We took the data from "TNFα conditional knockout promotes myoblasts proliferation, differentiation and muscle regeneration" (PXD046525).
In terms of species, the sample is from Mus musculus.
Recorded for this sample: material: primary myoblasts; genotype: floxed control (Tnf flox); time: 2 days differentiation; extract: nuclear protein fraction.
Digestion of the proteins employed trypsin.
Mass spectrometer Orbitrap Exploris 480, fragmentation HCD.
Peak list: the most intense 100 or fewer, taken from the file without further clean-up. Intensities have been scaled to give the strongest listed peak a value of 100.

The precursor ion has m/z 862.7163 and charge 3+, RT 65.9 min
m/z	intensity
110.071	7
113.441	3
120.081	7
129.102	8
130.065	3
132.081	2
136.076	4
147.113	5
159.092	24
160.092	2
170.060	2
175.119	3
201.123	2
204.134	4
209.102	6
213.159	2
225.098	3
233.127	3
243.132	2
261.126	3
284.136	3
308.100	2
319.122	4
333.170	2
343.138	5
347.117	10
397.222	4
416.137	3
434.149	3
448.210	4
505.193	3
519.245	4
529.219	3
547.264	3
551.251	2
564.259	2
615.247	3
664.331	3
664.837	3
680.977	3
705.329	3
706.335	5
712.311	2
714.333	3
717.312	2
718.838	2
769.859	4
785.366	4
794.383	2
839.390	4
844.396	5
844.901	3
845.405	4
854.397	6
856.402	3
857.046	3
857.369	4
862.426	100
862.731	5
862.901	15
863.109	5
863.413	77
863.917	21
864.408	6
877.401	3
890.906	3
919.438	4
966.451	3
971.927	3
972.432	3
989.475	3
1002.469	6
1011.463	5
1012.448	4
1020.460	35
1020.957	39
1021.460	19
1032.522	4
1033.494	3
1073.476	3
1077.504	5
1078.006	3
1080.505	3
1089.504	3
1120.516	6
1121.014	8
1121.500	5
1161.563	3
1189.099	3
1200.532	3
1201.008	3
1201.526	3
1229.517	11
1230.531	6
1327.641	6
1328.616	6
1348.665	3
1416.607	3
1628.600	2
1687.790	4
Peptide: WC[Carbamidomethyl]SLPYEDSTWELKEDVDEGK - 99%
Formula: C114H164N26O41S; Calculated mass: 2585.1268 Da; Precursor error: +0.1 ppm; Protein: Chromodomain-helicase-DNA-binding protein 8 (Chd8, Q09XV5); Organism: Mus musculus; Neutral mass: 2585.127 Da; Order not shown by the fragments: Y6-W11, K14-E19
Fragment annotation:
1020.957 y17++ 13C
1020.460 y17++
159.092 immonium W
1021.460 y17++ 13C2
347.117 b2
129.102 y1-H2O
1121.014 y19++ 13C
1120.516 y19++
147.113 y1
1032.522 y9
136.076 immonium Y
204.134 y2
319.122 a2
919.438 y8
434.149 b3
857.046 precursor-NH3+++
972.432 y16++ 13C
529.219 b4-H2O
1161.563 y10
971.927 y16++
416.137 b3-H2O
505.193 internal PYED
1200.532 y20++